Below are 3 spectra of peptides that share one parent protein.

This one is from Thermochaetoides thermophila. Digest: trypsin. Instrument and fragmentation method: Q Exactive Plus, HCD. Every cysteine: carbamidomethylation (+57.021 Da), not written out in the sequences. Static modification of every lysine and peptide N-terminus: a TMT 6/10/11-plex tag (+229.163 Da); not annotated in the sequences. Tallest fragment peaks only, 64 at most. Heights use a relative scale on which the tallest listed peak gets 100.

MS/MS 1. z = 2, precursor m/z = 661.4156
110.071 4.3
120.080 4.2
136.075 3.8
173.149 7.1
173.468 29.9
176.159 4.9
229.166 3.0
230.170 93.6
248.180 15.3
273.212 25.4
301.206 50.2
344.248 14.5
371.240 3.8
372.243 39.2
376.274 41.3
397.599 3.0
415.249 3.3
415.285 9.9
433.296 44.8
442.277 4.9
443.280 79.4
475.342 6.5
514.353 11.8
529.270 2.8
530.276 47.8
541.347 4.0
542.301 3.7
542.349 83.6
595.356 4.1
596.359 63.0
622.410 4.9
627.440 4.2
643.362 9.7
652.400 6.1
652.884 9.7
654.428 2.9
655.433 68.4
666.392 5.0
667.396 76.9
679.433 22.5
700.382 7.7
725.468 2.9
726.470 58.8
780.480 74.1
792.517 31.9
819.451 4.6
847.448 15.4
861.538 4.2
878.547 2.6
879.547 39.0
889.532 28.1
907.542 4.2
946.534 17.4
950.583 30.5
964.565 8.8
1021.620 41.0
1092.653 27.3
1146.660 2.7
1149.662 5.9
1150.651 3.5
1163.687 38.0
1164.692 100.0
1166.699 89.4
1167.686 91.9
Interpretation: AAAVLAYGK
Posterior probability: 99%
Interpreted peaks: 136.075 -> immonium Y; 230.170 -> cleaved tag; 273.212 -> a1; 301.206 -> b1; 344.248 -> a2; 372.243 -> b2; 376.274 -> y1; 415.285 -> a3; 433.296 -> y2; 443.280 -> b3; 514.353 -> a4; 542.349 -> b4; 596.359 -> y3; 627.440 -> a5; 655.433 -> b5; 667.396 -> y4; 726.470 -> b6; 780.480 -> y5; 861.538 -> a7; 879.547 -> y6; 889.532 -> b7; 950.583 -> y7; 1021.620 -> y8

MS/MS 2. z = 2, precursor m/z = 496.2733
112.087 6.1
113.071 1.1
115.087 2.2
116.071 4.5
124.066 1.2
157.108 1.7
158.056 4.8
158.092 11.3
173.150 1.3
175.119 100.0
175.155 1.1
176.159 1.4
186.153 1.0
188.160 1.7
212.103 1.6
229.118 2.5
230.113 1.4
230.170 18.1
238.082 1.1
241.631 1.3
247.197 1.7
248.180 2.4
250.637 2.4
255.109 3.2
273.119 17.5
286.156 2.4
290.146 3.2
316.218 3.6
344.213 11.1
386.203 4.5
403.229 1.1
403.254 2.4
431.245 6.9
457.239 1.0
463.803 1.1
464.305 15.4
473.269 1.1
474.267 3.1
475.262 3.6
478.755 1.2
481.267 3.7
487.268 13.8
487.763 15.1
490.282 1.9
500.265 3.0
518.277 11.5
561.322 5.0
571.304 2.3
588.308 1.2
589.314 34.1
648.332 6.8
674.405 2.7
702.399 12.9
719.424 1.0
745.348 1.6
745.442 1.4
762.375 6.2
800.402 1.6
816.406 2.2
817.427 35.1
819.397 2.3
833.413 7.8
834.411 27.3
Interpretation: NSSALDR
Posterior probability: 99%
Interpreted peaks: 112.087 -> immonium R-NH3; 157.108 -> y1-H2O; 158.092 -> y1-NH3; 175.119 -> y1; 229.118 -> internal-LD; 230.170 -> cleaved tag; 273.119 -> y2-NH3; 290.146 -> y2; 316.218 -> a1; 344.213 -> b1; 386.203 -> y3-NH3; 403.229 -> y3; 403.254 -> a2; 431.245 -> b2; 457.239 -> y4-NH3; 474.267 -> y4; 487.268 -> precursor-H2O²⁺; 487.763 -> precursor-NH3²⁺; 490.282 -> a3; 500.265 -> b3-H2O; 518.277 -> b3; 561.322 -> a4; 571.304 -> b4-H2O; 589.314 -> b4; 648.332 -> y6; 674.405 -> a5; 702.399 -> b5; 800.402 -> b6-NH3; 817.427 -> b6

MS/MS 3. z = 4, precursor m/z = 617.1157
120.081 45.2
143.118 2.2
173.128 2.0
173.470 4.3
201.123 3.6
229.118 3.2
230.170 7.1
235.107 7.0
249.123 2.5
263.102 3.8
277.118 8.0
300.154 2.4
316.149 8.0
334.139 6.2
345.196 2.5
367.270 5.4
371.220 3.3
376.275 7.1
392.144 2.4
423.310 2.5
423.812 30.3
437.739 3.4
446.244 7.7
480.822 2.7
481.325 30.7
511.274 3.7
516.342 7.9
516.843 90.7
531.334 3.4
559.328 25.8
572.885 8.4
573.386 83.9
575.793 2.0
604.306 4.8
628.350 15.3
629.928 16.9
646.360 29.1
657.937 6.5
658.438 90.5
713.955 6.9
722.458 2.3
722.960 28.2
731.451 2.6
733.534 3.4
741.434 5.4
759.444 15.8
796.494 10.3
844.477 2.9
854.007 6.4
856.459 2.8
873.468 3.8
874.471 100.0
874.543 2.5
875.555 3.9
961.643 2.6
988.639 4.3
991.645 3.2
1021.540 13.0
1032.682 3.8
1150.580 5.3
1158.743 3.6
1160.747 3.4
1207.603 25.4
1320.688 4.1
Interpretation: DTISLDFEGLIADIKK
Posterior probability: 99%
Interpreted peaks: 120.081 -> immonium F; 173.128 -> internal-IS-CO; 201.123 -> internal-IS; 229.118 -> internal-LD; 230.170 -> cleaved tag; 235.107 -> internal-DF-CO; 249.123 -> internal-FE-CO; 263.102 -> internal-DF; 277.118 -> internal-FE; 300.154 -> internal-EGL; 316.149 -> internal-SLD; 334.139 -> internal-FEG; 345.196 -> b1; 367.270 -> y2²⁺; 376.275 -> y1; 392.144 -> internal-DFE; 423.812 -> y3²⁺; 446.244 -> b2; 481.325 -> y4²⁺; 516.843 -> y5²⁺; 531.334 -> y10³⁺; 559.328 -> b3; 573.386 -> y6²⁺; 628.350 -> b4-H2O; 629.928 -> y7²⁺; 646.360 -> b4; 658.438 -> y8²⁺; 713.955 -> y9-H2O²⁺; 722.960 -> y9²⁺; 731.451 -> a5; 733.534 -> y2; 741.434 -> b5-H2O; 759.444 -> b5; 796.494 -> y10²⁺; 854.007 -> y11²⁺; 856.459 -> b6-H2O; 874.471 -> b6; 961.643 -> y4; 1021.540 -> b7; 1032.682 -> y5; 1150.580 -> b8; 1207.603 -> b9; 1320.688 -> b10

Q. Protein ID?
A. Aspartate aminotransferase (CTHT_0000600, G0RYU4, Chaetomium thermophilum).

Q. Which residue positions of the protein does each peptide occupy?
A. AAAVLAYGK (101-109), NSSALDR (110-116), DTISLDFEGLIADIKK (176-191).

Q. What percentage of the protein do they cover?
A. A total of 32 of 421 residues (8%).